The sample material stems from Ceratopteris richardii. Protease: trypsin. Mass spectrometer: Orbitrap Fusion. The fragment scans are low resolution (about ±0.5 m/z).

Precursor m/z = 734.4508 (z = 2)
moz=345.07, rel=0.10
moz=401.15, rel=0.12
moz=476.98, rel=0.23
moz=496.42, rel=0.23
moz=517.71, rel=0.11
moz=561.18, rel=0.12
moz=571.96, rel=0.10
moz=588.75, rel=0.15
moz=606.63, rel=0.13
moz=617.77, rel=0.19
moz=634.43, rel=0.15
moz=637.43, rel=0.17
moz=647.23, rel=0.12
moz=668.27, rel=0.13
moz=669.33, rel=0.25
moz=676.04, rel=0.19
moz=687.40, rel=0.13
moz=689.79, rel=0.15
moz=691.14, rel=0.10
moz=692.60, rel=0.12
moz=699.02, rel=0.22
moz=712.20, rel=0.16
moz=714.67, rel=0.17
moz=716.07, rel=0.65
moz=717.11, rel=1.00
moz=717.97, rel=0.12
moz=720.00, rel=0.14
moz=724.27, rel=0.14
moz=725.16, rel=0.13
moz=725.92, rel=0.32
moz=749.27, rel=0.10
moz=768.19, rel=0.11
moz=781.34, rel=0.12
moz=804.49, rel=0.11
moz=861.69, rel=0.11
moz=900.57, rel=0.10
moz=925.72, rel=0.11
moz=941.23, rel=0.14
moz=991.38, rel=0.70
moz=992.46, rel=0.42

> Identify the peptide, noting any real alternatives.
1. SLFEPLLPLILGR (confidence 99%)

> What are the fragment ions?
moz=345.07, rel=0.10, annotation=y3
moz=401.15, rel=0.12, annotation=none
moz=476.98, rel=0.23, annotation=b4
moz=496.42, rel=0.23, annotation=y9²⁺
moz=517.71, rel=0.11, annotation=none
moz=561.18, rel=0.12, annotation=none
moz=571.96, rel=0.10, annotation=none
moz=588.75, rel=0.15, annotation=none
moz=606.63, rel=0.13, annotation=none
moz=617.77, rel=0.19, annotation=none
moz=634.43, rel=0.15, annotation=y11²⁺
moz=637.43, rel=0.17, annotation=none
moz=647.23, rel=0.12, annotation=none
moz=668.27, rel=0.13, annotation=y6
moz=669.33, rel=0.25, annotation=b6-H2O
moz=676.04, rel=0.19, annotation=none
moz=687.40, rel=0.13, annotation=b6
moz=689.79, rel=0.15, annotation=none
moz=691.14, rel=0.10, annotation=none
moz=692.60, rel=0.12, annotation=none
moz=699.02, rel=0.22, annotation=none
moz=712.20, rel=0.16, annotation=none
moz=714.67, rel=0.17, annotation=none
moz=716.07, rel=0.65, annotation=none
moz=717.11, rel=1.00, annotation=none
moz=717.97, rel=0.12, annotation=none
moz=720.00, rel=0.14, annotation=none
moz=724.27, rel=0.14, annotation=none
moz=725.16, rel=0.13, annotation=none
moz=725.92, rel=0.32, annotation=none
moz=749.27, rel=0.10, annotation=none
moz=768.19, rel=0.11, annotation=none
moz=781.34, rel=0.12, annotation=y7
moz=804.49, rel=0.11, annotation=none
moz=861.69, rel=0.11, annotation=none
moz=900.57, rel=0.10, annotation=none
moz=925.72, rel=0.11, annotation=none
moz=941.23, rel=0.14, annotation=none
moz=991.38, rel=0.70, annotation=y9
moz=992.46, rel=0.42, annotation=y9+i

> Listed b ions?
b4 and b6.